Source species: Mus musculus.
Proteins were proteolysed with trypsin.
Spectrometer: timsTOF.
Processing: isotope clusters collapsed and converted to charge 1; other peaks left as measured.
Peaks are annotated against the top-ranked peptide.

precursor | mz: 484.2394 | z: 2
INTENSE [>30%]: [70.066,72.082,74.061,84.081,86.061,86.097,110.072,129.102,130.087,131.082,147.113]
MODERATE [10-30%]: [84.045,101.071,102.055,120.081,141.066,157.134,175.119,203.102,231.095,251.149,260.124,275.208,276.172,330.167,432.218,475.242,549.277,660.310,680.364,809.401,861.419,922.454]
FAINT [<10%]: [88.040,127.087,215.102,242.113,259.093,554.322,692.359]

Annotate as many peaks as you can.
147.113	y1 +K
275.208	y2 +K
680.364	y5 +EEF
809.401	y6 +E
129.102	y1-H2O
130.087	y1-NH3
131.082	a1
260.124	a2
475.242	p-H2O(2+)
74.061	T immonium
84.045	E-H2O immonium
84.081	K-NH3 immonium
102.055	E immonium
120.081	F immonium

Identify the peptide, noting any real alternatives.
(cam)-TEEEFKK, 90%

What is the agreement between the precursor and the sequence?
Since the calculated m/z is 484.2402, the error works out to -1.6 ppm.

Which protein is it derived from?
Protein disulfide-isomerase A3 (Pdia3, P27773), residues 141 to 147.

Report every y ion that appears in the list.
y1, y2, y5 and y6.

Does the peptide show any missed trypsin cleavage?
Missed sites: 1, after K6.